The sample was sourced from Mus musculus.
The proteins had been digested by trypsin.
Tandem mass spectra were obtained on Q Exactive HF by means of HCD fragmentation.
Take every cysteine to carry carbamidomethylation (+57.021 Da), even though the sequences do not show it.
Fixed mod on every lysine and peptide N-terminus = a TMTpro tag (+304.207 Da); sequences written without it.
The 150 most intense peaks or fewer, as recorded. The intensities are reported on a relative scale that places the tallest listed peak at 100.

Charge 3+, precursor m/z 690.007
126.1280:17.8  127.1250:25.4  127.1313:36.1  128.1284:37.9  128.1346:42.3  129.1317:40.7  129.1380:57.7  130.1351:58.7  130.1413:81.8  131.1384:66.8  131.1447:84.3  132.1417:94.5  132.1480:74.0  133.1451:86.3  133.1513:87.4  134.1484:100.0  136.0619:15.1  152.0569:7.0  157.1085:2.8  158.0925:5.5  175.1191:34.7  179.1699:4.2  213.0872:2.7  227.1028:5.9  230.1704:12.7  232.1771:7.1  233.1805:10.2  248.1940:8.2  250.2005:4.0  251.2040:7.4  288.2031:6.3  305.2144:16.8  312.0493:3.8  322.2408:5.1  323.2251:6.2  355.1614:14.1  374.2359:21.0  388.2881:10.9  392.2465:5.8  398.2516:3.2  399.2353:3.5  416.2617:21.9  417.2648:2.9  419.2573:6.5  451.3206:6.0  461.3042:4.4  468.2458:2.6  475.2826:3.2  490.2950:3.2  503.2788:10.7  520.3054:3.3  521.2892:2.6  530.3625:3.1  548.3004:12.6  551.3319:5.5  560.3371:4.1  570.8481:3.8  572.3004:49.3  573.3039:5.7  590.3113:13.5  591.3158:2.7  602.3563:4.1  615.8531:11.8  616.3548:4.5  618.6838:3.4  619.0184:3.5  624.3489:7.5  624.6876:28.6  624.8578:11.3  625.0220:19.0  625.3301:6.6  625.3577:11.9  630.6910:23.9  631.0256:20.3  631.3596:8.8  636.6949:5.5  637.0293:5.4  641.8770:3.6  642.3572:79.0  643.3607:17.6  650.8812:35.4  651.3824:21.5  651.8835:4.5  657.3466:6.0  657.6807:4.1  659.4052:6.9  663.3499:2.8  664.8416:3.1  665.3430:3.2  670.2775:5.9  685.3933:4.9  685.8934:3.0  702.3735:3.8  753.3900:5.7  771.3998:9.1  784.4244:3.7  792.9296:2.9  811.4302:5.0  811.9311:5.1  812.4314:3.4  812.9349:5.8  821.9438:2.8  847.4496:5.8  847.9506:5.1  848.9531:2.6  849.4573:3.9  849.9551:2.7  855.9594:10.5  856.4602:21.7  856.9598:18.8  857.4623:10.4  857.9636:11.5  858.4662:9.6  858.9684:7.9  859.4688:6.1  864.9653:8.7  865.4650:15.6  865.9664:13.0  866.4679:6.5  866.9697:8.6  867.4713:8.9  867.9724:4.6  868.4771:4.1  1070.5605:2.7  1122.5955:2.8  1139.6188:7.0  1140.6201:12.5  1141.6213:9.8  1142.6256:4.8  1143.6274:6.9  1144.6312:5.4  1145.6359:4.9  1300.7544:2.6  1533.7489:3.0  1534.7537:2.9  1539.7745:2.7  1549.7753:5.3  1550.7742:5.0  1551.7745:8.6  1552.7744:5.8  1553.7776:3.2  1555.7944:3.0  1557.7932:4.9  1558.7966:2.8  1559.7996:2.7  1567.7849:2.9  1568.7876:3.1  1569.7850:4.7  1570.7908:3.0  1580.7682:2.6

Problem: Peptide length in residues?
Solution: The peptide has 11 residues.

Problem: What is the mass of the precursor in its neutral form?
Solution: In daltons, 2066.999, from (m/z − 1.00728) × 3.

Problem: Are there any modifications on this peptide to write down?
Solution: Yes. Present: phosphorylation on S1 and phosphorylation on S3.

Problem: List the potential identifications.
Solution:
- S(ph)ES(ph)PKEPEQLR	0.99

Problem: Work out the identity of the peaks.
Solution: 175.1191 y1, 288.2031 y2, 416.2617 y3, 642.3572 y5, 771.3998 y6, 602.3563 y7++, 1300.7544 y8, 650.8812 y8++, 157.1085 y1-H2O, 158.0925 y1-NH3, 398.2516 y3-H2O, 399.2353 y3-NH3, 624.3489 y5-H2O, 625.3301 y5-NH3, 753.3900 y6-H2O, 641.8770 y8-H2O++, 685.3933 y9-H3PO4++, 503.2788 b2-H3PO4, 670.2775 b3-H3PO4, 664.8416 b6-H3PO4++, 657.3466 precursor-H3PO4+++, 355.1614 int. PEQ, 468.2458 int. PEQL, 659.4052 int. PKE, 305.2144 intact tag, 126.1280 reporter, 127.1250 reporter, 127.1313 reporter, 128.1284 reporter, 128.1346 reporter, 129.1317 reporter, 129.1380 reporter, 130.1351 reporter, 130.1413 reporter, 131.1384 reporter, 131.1447 reporter, 132.1417 reporter, 132.1480 reporter, 133.1451 reporter, 133.1513 reporter, 134.1484 reporter, 417.2648 y3 isotope, 643.3607 y5 isotope, 651.3824 y8++ isotope, 651.8835 y8++ 2nd isotope, 657.6807 precursor-H3PO4+++ isotope, 665.3430 b6-H3PO4++ isotope, 685.8934 y9-H3PO4++ isotope

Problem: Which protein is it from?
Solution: Heterogeneous nuclear ribonucleoprotein A1 (Hnrnpa1, P49312), residues 4 to 14.

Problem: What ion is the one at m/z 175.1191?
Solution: m/z 175.1191 is labelled y1, which refers to the last residue (R), charge 1+.

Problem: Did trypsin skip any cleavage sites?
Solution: The number of missed sites is 1: after K5.